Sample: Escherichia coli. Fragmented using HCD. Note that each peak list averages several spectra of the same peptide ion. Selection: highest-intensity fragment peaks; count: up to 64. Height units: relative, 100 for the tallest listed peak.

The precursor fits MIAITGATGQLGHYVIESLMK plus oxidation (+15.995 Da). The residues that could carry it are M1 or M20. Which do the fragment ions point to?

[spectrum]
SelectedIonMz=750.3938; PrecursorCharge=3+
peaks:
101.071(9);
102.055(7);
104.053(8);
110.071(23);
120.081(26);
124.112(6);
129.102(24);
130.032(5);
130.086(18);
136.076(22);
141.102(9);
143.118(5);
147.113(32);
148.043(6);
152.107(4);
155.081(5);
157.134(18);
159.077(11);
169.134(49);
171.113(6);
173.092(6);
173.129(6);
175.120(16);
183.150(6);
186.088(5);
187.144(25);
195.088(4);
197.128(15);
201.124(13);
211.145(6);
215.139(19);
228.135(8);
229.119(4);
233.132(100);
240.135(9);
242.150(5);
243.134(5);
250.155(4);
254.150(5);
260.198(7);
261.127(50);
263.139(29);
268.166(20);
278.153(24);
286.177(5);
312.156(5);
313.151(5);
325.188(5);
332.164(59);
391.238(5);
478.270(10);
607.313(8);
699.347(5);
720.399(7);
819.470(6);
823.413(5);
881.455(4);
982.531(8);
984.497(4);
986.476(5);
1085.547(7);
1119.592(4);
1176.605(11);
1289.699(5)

Checked against b2 at 261.127, y2 at 278.153 and b3 at 332.164: M1 fits, no fit for M20. The modification is placed on M1, which gives M[Oxidation]IAITGATGQLGHYVIESLMK.

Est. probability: 0.99
Peak assignments:
101.071: imm. Q
102.055: imm. E
104.053: imm. M
110.071: imm. H
129.102: y1-18
130.086: y1-17
136.076: imm. Y
143.118: internal LG-28
147.113: y1
155.081: internal AT-18
159.077: internal TG
171.113: internal LG
173.092: internal AT
173.129: internal SL-28
186.088: internal GQ
187.144: internal IT-28
195.088: internal GH
197.128: b2-64
201.124: internal SL
215.139: internal IT
233.132: a2
242.150: internal QL
243.134: internal IE
261.127: b2
263.139: internal YV
268.166: b3-64
278.153: y2
286.177: internal AIT
332.164: b3
391.238: y3
478.270: y4
607.313: y5
720.399: y6
819.470: y7
982.531: y8
1119.592: y9
1176.605: y10
1289.699: y11